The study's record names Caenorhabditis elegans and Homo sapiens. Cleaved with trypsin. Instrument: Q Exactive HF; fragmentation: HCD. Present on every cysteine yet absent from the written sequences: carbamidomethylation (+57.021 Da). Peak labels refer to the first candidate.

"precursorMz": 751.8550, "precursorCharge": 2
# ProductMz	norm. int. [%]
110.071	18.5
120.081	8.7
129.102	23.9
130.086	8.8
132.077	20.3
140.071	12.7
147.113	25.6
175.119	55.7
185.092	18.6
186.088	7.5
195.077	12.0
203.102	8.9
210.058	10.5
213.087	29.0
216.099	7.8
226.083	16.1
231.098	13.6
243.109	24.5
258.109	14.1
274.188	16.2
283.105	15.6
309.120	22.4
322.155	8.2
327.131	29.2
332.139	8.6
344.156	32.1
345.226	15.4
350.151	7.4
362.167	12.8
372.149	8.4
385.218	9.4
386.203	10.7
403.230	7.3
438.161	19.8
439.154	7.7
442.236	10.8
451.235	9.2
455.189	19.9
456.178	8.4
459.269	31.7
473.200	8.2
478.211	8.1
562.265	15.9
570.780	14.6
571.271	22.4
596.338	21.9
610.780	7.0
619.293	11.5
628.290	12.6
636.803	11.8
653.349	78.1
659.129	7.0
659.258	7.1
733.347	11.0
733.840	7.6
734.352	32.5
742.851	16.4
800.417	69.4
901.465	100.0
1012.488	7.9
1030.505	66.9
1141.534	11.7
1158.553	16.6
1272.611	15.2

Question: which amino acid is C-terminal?
R (arginine).

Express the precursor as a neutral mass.
In daltons, 1501.695, from (m/z − 1.00728) × 2.

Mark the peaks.
mz,ion
175.119,y1 +R
274.188,y2 +V
345.226,y3 +A
459.269,y4 +N
653.349,y6 +GH
800.417,y7 +F
901.465,y8 +T
451.235,y8^2
1030.505,y9 +E
1272.611,y11 +NQ
636.803,y11^2
231.098,b2 +ET
473.200,b4 +NQ
1012.488,y9-H2O
1141.534,y10-NH3
570.780,y10-H2O^2
571.271,y10-NH3^2
628.290,y11-NH3^2
213.087,b2-H2O
327.131,b3-H2O
455.189,b4-H2O
456.178,b4-NH3
203.102,a2
742.851,parent-H2O^2
186.088,int. NA
216.099,int. TN
243.109,int. NQ
258.109,int. QE
344.156,int. TNQ
372.149,int. NQE
110.071,immonium H
120.081,immonium F

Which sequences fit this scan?
1. ETNQETFGHNAVR, 99%

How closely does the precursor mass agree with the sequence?
Taking 751.8528 as the calculated m/z, the error equals +3.0 ppm.

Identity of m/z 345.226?
That's y3 at m/z 345.226, in other words the last 3 residues (AVR), charge 1+.